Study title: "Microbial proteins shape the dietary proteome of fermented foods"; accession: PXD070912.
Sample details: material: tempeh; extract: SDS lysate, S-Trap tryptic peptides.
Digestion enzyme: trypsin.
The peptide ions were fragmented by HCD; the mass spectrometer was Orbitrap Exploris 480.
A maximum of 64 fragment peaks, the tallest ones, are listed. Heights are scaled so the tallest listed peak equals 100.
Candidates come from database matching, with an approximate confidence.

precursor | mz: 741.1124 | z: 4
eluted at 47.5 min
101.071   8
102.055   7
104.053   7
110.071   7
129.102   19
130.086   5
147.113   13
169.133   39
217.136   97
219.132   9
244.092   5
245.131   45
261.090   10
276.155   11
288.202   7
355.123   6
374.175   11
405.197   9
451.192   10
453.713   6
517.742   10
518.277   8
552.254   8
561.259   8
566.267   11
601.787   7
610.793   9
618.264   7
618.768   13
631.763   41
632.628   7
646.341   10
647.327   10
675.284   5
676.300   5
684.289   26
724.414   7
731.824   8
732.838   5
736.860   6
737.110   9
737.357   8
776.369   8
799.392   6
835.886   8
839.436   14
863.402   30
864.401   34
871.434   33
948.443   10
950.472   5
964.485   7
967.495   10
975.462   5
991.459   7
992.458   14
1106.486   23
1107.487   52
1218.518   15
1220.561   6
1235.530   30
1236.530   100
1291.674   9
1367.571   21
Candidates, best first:
1. KDGHQPGWQSVPTHDPQVQDAANHAIK: 90%
Modifications: none | Formula: C128H193N41O41 | Calculated monoisotopic mass: 2960.4278 Da | Mass error: -2.5 ppm | Backbone bonds with an ion: 11 of 26 | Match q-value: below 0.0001
Ion assignments: imm(Q) 101.071 | imm(H) 110.071 | y(1)-H2O 129.102 | y(1)-NH3 130.086 | y(1) 147.113 | int(PTHD) 451.192 | b(8)^2 453.713 | b(9)^2 517.742 | b(10)-H2O^2 552.254 | b(10)^2 561.259 | b(5) 566.267 | b(11)-H2O^2 601.787 | b(11)^2 610.793 | b(17)^3 632.628 | y(12)^2 646.341 | int(PTHDPQ) 676.300 | y(7) 724.414 | precursor-NH3^4 736.860 | precursor-NH3^4 isotope 737.110 | precursor-NH3^4 2nd isotope 737.357 | y(22)^3 799.392 | b(15)^2 835.886 | y(8) 839.436 | y(16)^2 871.434 | b(17)^2 948.443 | y(9)-NH3 950.472 | y(18)^2 964.485 | y(9) 967.495 | y(12) 1291.674